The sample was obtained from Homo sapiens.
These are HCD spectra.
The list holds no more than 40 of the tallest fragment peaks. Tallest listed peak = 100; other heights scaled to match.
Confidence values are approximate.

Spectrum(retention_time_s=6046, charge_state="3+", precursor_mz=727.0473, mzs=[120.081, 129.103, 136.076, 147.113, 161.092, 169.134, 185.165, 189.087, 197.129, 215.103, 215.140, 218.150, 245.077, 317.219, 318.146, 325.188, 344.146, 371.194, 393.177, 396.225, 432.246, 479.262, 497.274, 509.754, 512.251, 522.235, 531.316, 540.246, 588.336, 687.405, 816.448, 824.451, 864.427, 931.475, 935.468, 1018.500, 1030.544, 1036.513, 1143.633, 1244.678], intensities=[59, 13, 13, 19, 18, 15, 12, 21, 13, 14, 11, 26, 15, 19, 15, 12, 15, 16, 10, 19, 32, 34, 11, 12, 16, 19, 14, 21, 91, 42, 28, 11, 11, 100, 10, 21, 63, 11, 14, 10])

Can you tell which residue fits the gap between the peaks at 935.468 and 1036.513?
gap=101.045; residue=threonine (T); residue mass=101.048

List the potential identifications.
- TSFGFPVGAATLVDEVGVDVAK [near certain, 99%]

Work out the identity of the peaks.
- 120.081: imm. F
- 129.103: y1-H2O
- 147.113: y1
- 161.092: a2
- 169.134: internal PV-CO
- 189.087: b2
- 197.129: internal PV
- 215.103: internal VD
- 215.140: internal TL
- 218.150: y2
- 245.077: internal DE
- 317.219: y3
- 318.146: b3-H2O
- 325.188: internal PVGA
- 344.146: internal VDE
- 371.194: internal VGVD
- 393.177: b4
- 396.225: internal PVGAA
- 432.246: y4
- 497.274: internal PVGAAT
- 512.251: a5
- 522.235: b5-H2O
- 531.316: y5
- 540.246: b5
- 588.336: y6
- 687.405: y7
- 816.448: y8
- 864.427: b9
- 931.475: y9
- 935.468: b10
- 1018.500: b11-H2O
- 1030.544: y10
- 1036.513: b11
- 1143.633: y11
- 1244.678: y12

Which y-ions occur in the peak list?
y1, y2, y3, y4, y5, y6, y7, y8, y9, y10, y11 and y12.